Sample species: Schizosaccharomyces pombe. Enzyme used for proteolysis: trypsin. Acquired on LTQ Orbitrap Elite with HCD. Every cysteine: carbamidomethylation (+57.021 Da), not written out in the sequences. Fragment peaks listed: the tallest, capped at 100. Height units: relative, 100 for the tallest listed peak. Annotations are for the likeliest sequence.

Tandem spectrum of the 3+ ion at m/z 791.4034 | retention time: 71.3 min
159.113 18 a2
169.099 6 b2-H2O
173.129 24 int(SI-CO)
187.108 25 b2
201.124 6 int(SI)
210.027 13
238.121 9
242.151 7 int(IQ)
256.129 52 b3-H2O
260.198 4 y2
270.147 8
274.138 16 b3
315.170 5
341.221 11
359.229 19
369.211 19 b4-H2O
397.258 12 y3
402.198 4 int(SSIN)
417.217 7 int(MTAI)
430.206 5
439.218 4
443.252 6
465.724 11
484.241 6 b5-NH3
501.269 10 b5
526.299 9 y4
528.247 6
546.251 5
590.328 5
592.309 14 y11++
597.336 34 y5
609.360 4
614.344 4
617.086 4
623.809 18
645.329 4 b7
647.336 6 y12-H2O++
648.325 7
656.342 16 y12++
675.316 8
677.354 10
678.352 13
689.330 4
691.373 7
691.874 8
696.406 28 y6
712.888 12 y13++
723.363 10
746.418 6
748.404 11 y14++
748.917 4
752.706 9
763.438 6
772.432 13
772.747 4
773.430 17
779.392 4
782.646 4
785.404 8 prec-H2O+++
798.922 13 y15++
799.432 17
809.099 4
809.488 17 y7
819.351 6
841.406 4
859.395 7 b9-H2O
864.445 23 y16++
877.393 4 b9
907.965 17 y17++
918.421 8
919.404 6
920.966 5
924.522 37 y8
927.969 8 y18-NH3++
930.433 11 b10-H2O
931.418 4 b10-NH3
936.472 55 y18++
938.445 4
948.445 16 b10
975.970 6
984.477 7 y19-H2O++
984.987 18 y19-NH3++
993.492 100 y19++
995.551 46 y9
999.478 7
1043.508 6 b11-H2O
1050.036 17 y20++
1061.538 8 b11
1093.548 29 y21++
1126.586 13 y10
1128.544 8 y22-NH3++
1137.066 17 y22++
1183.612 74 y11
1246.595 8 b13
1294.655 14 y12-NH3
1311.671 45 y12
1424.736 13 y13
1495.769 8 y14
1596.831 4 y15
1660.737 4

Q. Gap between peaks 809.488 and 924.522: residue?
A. The spacing of 115.034 matches aspartate (D), whose residue mass is 115.027.

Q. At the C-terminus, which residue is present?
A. Lysine, symbol K.

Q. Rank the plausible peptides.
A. VSSINGSMTAIQGMADLVAEHLK
Chance of being right: 0.99

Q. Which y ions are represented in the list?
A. y2, y3, y4, y5, y6, y7, y8, y9, y10, y11, y12, y13, y14, y15, y16, y17, y18, y19, y20, y21 and y22.

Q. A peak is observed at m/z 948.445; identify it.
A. At m/z 948.445 the ion is b10, which denotes the first 10 residues (VSSINGSMTA), charge 1+.